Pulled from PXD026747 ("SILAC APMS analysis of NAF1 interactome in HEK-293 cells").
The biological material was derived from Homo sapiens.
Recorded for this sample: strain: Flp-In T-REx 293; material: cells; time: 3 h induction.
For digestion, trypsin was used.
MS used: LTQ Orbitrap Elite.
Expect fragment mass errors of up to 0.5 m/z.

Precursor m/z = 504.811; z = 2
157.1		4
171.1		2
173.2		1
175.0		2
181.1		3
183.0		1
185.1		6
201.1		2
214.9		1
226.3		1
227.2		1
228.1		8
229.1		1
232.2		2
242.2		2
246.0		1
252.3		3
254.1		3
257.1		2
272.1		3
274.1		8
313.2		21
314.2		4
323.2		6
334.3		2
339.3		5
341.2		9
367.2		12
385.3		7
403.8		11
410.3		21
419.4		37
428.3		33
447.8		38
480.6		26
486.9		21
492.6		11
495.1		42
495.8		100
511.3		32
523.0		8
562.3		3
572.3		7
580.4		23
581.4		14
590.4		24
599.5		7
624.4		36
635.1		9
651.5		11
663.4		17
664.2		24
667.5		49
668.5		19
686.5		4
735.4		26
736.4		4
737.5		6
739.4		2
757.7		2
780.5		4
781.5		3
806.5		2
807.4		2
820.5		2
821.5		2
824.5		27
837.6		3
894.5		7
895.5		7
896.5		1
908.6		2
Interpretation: LASILTSAAR(+6) (confidence 99%)
Modified residues: a heavy SILAC label on R10
Formula: C37[13C]6H79N13O14
Calculated mass: 1007.6071 Da
Bonds covered: 8 of 9
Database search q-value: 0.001
Protein: Bifunctional coenzyme A synthase (COASY, Q13057)
Protein positions: 22-31
Taxon: Homo sapiens
Precursor neutral mass: 1007.607 Da
Peak labels: 495.8 -> prec-H2O++; 624.4 -> y6; 511.3 -> y5; 824.5 -> y8; 313.2 -> y6++; 410.3 -> y4; 367.2 -> b4-H2O; 385.3 -> b4; 599.5 -> b6; 185.1 -> b2; 323.2 -> y3; 737.5 -> y7; 686.5 -> b7; 157.1 -> a2; 252.3 -> y2; 181.1 -> y1; 272.1 -> b3; 254.1 -> b3-H2O; 807.4 -> y8-NH3; 739.4 -> b8-H2O